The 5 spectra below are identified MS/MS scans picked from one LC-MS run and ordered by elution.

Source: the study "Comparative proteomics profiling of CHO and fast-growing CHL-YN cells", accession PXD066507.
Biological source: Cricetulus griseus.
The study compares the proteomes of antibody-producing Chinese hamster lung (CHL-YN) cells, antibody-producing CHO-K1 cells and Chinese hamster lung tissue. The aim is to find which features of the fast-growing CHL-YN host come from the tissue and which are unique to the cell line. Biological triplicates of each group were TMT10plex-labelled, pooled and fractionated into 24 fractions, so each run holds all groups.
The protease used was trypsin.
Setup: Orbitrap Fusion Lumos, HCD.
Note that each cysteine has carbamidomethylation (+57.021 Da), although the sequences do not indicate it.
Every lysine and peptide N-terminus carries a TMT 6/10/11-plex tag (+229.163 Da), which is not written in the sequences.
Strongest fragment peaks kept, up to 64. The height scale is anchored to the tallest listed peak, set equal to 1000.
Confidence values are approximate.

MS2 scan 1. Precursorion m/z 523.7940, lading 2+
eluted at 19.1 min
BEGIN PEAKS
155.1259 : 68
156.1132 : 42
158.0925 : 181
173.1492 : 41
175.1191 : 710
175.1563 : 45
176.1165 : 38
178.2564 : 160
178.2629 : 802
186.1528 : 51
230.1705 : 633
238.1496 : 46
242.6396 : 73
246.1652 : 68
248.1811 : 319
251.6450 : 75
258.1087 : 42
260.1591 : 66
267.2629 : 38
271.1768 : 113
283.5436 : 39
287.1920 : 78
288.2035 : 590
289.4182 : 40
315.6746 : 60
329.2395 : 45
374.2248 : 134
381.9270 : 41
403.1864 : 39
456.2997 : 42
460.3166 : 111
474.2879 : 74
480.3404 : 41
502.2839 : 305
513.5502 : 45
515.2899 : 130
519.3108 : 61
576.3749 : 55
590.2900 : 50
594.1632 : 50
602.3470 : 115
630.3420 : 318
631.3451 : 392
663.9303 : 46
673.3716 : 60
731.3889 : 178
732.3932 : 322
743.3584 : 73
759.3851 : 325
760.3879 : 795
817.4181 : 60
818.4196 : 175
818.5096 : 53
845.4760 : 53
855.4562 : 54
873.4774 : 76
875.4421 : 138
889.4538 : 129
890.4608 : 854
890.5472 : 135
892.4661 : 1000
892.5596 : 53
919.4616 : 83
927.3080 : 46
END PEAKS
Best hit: GSQQELR (99%)
Bond coverage: 6 of 6; Neutral mass: 1045.573 Da; Stretches of unproven order: none
Marked peaks:
BEGIN PEAKS
155.1259 : 68 "unassigned"
156.1132 : 42 "unassigned"
158.0925 : 181 "y1-NH3+"
173.1492 : 41 "unassigned"
175.1191 : 710 "y1+"
175.1563 : 45 "unassigned"
176.1165 : 38 "unassigned"
178.2564 : 160 "unassigned"
178.2629 : 802 "unassigned"
186.1528 : 51 "unassigned"
230.1705 : 633 "whole tag"
238.1496 : 46 "unassigned"
242.6396 : 73 "unassigned"
246.1652 : 68 "unassigned"
248.1811 : 319 "unassigned"
251.6450 : 75 "unassigned"
258.1087 : 42 "unassigned"
260.1591 : 66 "unassigned"
267.2629 : 38 "unassigned"
271.1768 : 113 "y2-NH3+"
283.5436 : 39 "unassigned"
287.1920 : 78 "b1+"
288.2035 : 590 "y2+"
289.4182 : 40 "unassigned"
315.6746 : 60 "unassigned"
329.2395 : 45 "unassigned"
374.2248 : 134 "b2+"
381.9270 : 41 "unassigned"
403.1864 : 39 "unassigned"
456.2997 : 42 "unassigned"
460.3166 : 111 "unassigned"
474.2879 : 74 "a3+"
480.3404 : 41 "unassigned"
502.2839 : 305 "b3+"
513.5502 : 45 "unassigned"
515.2899 : 130 "unassigned"
519.3108 : 61 "unassigned"
576.3749 : 55 "unassigned"
590.2900 : 50 "unassigned"
594.1632 : 50 "unassigned"
602.3470 : 115 "a4+"
630.3420 : 318 "b4+"
631.3451 : 392 "unassigned"
663.9303 : 46 "unassigned"
673.3716 : 60 "unassigned"
731.3889 : 178 "a5+"
732.3932 : 322 "unassigned"
743.3584 : 73 "unassigned"
759.3851 : 325 "b5+"
760.3879 : 795 "unassigned"
817.4181 : 60 "unassigned"
818.4196 : 175 "unassigned"
818.5096 : 53 "unassigned"
845.4760 : 53 "unassigned"
855.4562 : 54 "unassigned"
873.4774 : 76 "unassigned"
875.4421 : 138 "unassigned"
889.4538 : 129 "unassigned"
890.4608 : 854 "unassigned"
890.5472 : 135 "unassigned"
892.4661 : 1000 "unassigned"
892.5596 : 53 "unassigned"
919.4616 : 83 "unassigned"
927.3080 : 46 "unassigned"
END PEAKS

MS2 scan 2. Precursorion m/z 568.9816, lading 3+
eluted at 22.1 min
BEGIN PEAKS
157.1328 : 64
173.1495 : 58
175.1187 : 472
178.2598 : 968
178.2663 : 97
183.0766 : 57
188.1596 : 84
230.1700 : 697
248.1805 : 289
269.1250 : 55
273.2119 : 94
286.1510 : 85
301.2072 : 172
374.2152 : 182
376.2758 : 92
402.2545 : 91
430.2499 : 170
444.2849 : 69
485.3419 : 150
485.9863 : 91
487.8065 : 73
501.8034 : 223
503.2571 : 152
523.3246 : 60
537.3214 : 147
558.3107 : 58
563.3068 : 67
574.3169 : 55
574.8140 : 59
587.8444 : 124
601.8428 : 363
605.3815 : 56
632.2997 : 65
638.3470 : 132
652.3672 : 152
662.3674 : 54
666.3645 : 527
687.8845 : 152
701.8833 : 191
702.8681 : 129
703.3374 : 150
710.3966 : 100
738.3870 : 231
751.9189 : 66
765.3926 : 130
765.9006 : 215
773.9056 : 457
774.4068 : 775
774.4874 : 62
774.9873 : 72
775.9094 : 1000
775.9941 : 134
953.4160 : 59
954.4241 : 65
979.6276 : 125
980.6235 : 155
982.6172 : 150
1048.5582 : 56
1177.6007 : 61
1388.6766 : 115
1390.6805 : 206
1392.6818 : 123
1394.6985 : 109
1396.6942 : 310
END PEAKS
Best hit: AEQSKAEEAQR (99%)
Bond coverage: 9 of 10; Neutral mass: 1703.923 Da; Stretches of unproven order: S4-K5
Marked peaks:
BEGIN PEAKS
157.1328 : 64 "unassigned"
173.1495 : 58 "unassigned"
175.1187 : 472 "y1+"
178.2598 : 968 "unassigned"
178.2663 : 97 "unassigned"
183.0766 : 57 "unassigned"
188.1596 : 84 "unassigned"
230.1700 : 697 "whole tag"
248.1805 : 289 "unassigned"
269.1250 : 55 "unassigned"
273.2119 : 94 "a1+"
286.1510 : 85 "y2-NH3+"
301.2072 : 172 "b1+"
374.2152 : 182 "y3+"
376.2758 : 92 "unassigned"
402.2545 : 91 "a2+"
430.2499 : 170 "b2+"
444.2849 : 69 "unassigned"
485.3419 : 150 "unassigned"
485.9863 : 91 "unassigned"
487.8065 : 73 "unassigned"
501.8034 : 223 "b5++"
503.2571 : 152 "y4+"
523.3246 : 60 "unassigned"
537.3214 : 147 "b6++"
558.3107 : 58 "b3+"
563.3068 : 67 "precursor-NH3+++"
574.3169 : 55 "y8++"
574.8140 : 59 "y8++ 13C"
587.8444 : 124 "unassigned"
601.8428 : 363 "b7++"
605.3815 : 56 "unassigned"
632.2997 : 65 "y5+"
638.3470 : 132 "y9++"
652.3672 : 152 "unassigned"
662.3674 : 54 "unassigned"
666.3645 : 527 "b8++"
687.8845 : 152 "unassigned"
701.8833 : 191 "b9++"
702.8681 : 129 "y10++"
703.3374 : 150 "y6+"
710.3966 : 100 "unassigned"
738.3870 : 231 "unassigned"
751.9189 : 66 "unassigned"
765.3926 : 130 "unassigned"
765.9006 : 215 "unassigned"
773.9056 : 457 "unassigned"
774.4068 : 775 "unassigned"
774.4874 : 62 "unassigned"
774.9873 : 72 "unassigned"
775.9094 : 1000 "unassigned"
775.9941 : 134 "unassigned"
953.4160 : 59 "unassigned"
954.4241 : 65 "unassigned"
979.6276 : 125 "unassigned"
980.6235 : 155 "unassigned"
982.6172 : 150 "unassigned"
1048.5582 : 56 "unassigned"
1177.6007 : 61 "unassigned"
1388.6766 : 115 "unassigned"
1390.6805 : 206 "unassigned"
1392.6818 : 123 "unassigned"
1394.6985 : 109 "unassigned"
1396.6942 : 310 "unassigned"
END PEAKS

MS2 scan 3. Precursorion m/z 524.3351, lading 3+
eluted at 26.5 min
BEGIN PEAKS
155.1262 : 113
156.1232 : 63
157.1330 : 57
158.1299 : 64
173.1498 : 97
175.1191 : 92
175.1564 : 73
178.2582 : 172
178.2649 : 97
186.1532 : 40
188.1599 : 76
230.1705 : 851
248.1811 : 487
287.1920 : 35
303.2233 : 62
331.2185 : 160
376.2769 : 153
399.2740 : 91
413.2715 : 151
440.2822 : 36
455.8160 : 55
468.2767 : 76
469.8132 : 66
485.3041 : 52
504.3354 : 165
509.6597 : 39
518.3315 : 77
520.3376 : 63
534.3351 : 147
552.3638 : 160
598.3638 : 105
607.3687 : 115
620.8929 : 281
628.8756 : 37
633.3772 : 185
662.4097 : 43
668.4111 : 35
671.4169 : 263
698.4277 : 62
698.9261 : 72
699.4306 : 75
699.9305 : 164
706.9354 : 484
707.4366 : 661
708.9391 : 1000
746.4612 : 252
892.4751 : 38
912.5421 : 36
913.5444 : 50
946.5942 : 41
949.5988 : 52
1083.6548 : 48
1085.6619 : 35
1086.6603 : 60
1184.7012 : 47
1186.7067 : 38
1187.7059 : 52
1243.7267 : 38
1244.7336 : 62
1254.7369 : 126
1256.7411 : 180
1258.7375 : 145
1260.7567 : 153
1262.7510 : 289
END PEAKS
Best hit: THKLEQK (99%)
Bond coverage: 6 of 6; Neutral mass: 1569.983 Da; Stretches of unproven order: none
Marked peaks:
BEGIN PEAKS
155.1262 : 113 "unassigned"
156.1232 : 63 "unassigned"
157.1330 : 57 "unassigned"
158.1299 : 64 "unassigned"
173.1498 : 97 "unassigned"
175.1191 : 92 "unassigned"
175.1564 : 73 "unassigned"
178.2582 : 172 "unassigned"
178.2649 : 97 "unassigned"
186.1532 : 40 "unassigned"
188.1599 : 76 "unassigned"
230.1705 : 851 "whole tag"
248.1811 : 487 "unassigned"
287.1920 : 35 "unassigned"
303.2233 : 62 "a1+"
331.2185 : 160 "b1+"
376.2769 : 153 "y1+"
399.2740 : 91 "unassigned"
413.2715 : 151 "b3++"
440.2822 : 36 "a2+"
455.8160 : 55 "unassigned"
468.2767 : 76 "b2+"
469.8132 : 66 "b4++"
485.3041 : 52 "unassigned"
504.3354 : 165 "y2+"
509.6597 : 39 "unassigned"
518.3315 : 77 "precursor-H2O+++"
520.3376 : 63 "unassigned"
534.3351 : 147 "b5++"
552.3638 : 160 "y5++"
598.3638 : 105 "b6++"
607.3687 : 115 "unassigned"
620.8929 : 281 "y6++"
628.8756 : 37 "unassigned"
633.3772 : 185 "y3+"
662.4097 : 43 "unassigned"
668.4111 : 35 "unassigned"
671.4169 : 263 "unassigned"
698.4277 : 62 "unassigned"
698.9261 : 72 "unassigned"
699.4306 : 75 "unassigned"
699.9305 : 164 "unassigned"
706.9354 : 484 "unassigned"
707.4366 : 661 "unassigned"
708.9391 : 1000 "unassigned"
746.4612 : 252 "y4+"
892.4751 : 38 "unassigned"
912.5421 : 36 "unassigned"
913.5444 : 50 "unassigned"
946.5942 : 41 "unassigned"
949.5988 : 52 "unassigned"
1083.6548 : 48 "unassigned"
1085.6619 : 35 "unassigned"
1086.6603 : 60 "unassigned"
1184.7012 : 47 "unassigned"
1186.7067 : 38 "unassigned"
1187.7059 : 52 "unassigned"
1243.7267 : 38 "unassigned"
1244.7336 : 62 "unassigned"
1254.7369 : 126 "unassigned"
1256.7411 : 180 "unassigned"
1258.7375 : 145 "unassigned"
1260.7567 : 153 "unassigned"
1262.7510 : 289 "unassigned"
END PEAKS

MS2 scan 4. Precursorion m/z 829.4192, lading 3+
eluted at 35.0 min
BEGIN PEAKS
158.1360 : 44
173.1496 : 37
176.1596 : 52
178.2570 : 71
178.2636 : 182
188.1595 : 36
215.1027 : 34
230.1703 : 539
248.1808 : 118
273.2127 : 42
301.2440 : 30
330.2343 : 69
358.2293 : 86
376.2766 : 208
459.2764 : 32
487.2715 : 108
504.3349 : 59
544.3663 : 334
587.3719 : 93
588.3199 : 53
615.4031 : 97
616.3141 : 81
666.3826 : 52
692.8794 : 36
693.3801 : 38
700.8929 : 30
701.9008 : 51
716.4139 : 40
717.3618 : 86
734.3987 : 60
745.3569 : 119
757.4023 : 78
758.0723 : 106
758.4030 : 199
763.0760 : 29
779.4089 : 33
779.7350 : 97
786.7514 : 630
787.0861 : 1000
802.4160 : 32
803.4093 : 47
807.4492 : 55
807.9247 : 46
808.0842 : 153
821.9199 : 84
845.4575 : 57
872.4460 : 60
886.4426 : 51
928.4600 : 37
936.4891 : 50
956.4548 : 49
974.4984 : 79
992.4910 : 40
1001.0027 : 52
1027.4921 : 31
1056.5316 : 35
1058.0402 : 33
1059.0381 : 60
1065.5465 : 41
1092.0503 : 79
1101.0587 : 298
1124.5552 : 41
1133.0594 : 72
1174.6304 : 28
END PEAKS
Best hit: QEEEM(ox)QAKEEEM(ox)QK (90%)
Bond coverage: 6 of 13; Neutral mass: 2485.236 Da; Stretches of unproven order: M5-M12
Marked peaks:
BEGIN PEAKS
158.1360 : 44 "unassigned"
173.1496 : 37 "unassigned"
176.1596 : 52 "unassigned"
178.2570 : 71 "unassigned"
178.2636 : 182 "unassigned"
188.1595 : 36 "unassigned"
215.1027 : 34 "unassigned"
230.1703 : 539 "whole tag"
248.1808 : 118 "unassigned"
273.2127 : 42 "unassigned"
301.2440 : 30 "unassigned"
330.2343 : 69 "a1+"
358.2293 : 86 "b1+"
376.2766 : 208 "y1+"
459.2764 : 32 "a2+"
487.2715 : 108 "b2+"
504.3349 : 59 "y2+"
544.3663 : 334 "unassigned"
587.3719 : 93 "y3-CH4SO+"
588.3199 : 53 "a3+"
615.4031 : 97 "unassigned"
616.3141 : 81 "b3+"
666.3826 : 52 "unassigned"
692.8794 : 36 "unassigned"
693.3801 : 38 "unassigned"
700.8929 : 30 "unassigned"
701.9008 : 51 "unassigned"
716.4139 : 40 "y4-CH4SO+"
717.3618 : 86 "a4+"
734.3987 : 60 "unassigned"
745.3569 : 119 "b4+"
757.4023 : 78 "unassigned"
758.0723 : 106 "unassigned"
758.4030 : 199 "unassigned"
763.0760 : 29 "unassigned"
779.4089 : 33 "unassigned"
779.7350 : 97 "unassigned"
786.7514 : 630 "unassigned"
787.0861 : 1000 "unassigned"
802.4160 : 32 "unassigned"
803.4093 : 47 "unassigned"
807.4492 : 55 "unassigned"
807.9247 : 46 "unassigned"
808.0842 : 153 "precursor-CH4SO+++"
821.9199 : 84 "unassigned"
845.4575 : 57 "y5-CH4SO+"
872.4460 : 60 "unassigned"
886.4426 : 51 "unassigned"
928.4600 : 37 "unassigned"
936.4891 : 50 "unassigned"
956.4548 : 49 "b6-CH4SO+"
974.4984 : 79 "y6-CH4SO+"
992.4910 : 40 "unassigned"
1001.0027 : 52 "unassigned"
1027.4921 : 31 "b7-CH4SO+"
1056.5316 : 35 "unassigned"
1058.0402 : 33 "unassigned"
1059.0381 : 60 "unassigned"
1065.5465 : 41 "unassigned"
1092.0503 : 79 "unassigned"
1101.0587 : 298 "unassigned"
1124.5552 : 41 "unassigned"
1133.0594 : 72 "unassigned"
1174.6304 : 28 "unassigned"
END PEAKS

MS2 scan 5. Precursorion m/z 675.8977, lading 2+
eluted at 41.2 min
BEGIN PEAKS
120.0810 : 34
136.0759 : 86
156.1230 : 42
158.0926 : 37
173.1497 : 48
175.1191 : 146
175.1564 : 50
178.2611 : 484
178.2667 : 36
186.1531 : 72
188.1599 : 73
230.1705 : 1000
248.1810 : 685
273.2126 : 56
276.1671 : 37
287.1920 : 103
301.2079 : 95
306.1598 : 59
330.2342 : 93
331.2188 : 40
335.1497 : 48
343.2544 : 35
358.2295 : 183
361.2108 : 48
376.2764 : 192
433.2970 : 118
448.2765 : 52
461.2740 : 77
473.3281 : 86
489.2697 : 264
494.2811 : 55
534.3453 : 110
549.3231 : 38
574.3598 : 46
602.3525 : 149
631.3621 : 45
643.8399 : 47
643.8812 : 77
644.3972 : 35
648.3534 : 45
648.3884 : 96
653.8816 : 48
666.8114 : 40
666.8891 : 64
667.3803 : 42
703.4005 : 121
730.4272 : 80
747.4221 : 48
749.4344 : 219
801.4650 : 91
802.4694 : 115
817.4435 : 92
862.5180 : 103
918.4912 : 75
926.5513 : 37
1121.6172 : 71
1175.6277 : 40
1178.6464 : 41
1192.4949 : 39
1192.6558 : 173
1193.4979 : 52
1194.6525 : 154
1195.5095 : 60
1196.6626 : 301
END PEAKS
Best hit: GAMLTNTGK (99%)
Bond coverage: 8 of 8; Neutral mass: 1349.781 Da; Stretches of unproven order: none
Marked peaks:
BEGIN PEAKS
120.0810 : 34 "unassigned"
136.0759 : 86 "unassigned"
156.1230 : 42 "unassigned"
158.0926 : 37 "unassigned"
173.1497 : 48 "unassigned"
175.1191 : 146 "unassigned"
175.1564 : 50 "unassigned"
178.2611 : 484 "unassigned"
178.2667 : 36 "unassigned"
186.1531 : 72 "unassigned"
188.1599 : 73 "unassigned"
230.1705 : 1000 "whole tag"
248.1810 : 685 "unassigned"
273.2126 : 56 "unassigned"
276.1671 : 37 "unassigned"
287.1920 : 103 "b1+"
301.2079 : 95 "unassigned"
306.1598 : 59 "unassigned"
330.2342 : 93 "a2+"
331.2188 : 40 "unassigned"
335.1497 : 48 "unassigned"
343.2544 : 35 "unassigned"
358.2295 : 183 "b2+"
361.2108 : 48 "unassigned"
376.2764 : 192 "y1+"
433.2970 : 118 "y2+"
448.2765 : 52 "unassigned"
461.2740 : 77 "a3+"
473.3281 : 86 "unassigned"
489.2697 : 264 "b3+"
494.2811 : 55 "unassigned"
534.3453 : 110 "y3+"
549.3231 : 38 "unassigned"
574.3598 : 46 "a4+"
602.3525 : 149 "b4+"
631.3621 : 45 "y4-NH3+"
643.8399 : 47 "unassigned"
643.8812 : 77 "unassigned"
644.3972 : 35 "unassigned"
648.3534 : 45 "unassigned"
648.3884 : 96 "y4+"
653.8816 : 48 "unassigned"
666.8114 : 40 "unassigned"
666.8891 : 64 "precursor-H2O++"
667.3803 : 42 "precursor-NH3++"
703.4005 : 121 "b5+"
730.4272 : 80 "unassigned"
747.4221 : 48 "unassigned"
749.4344 : 219 "y5+"
801.4650 : 91 "unassigned"
802.4694 : 115 "unassigned"
817.4435 : 92 "b6+"
862.5180 : 103 "y6+"
918.4912 : 75 "b7+"
926.5513 : 37 "unassigned"
1121.6172 : 71 "unassigned"
1175.6277 : 40 "unassigned"
1178.6464 : 41 "unassigned"
1192.4949 : 39 "unassigned"
1192.6558 : 173 "unassigned"
1193.4979 : 52 "unassigned"
1194.6525 : 154 "unassigned"
1195.5095 : 60 "unassigned"
1196.6626 : 301 "unassigned"
END PEAKS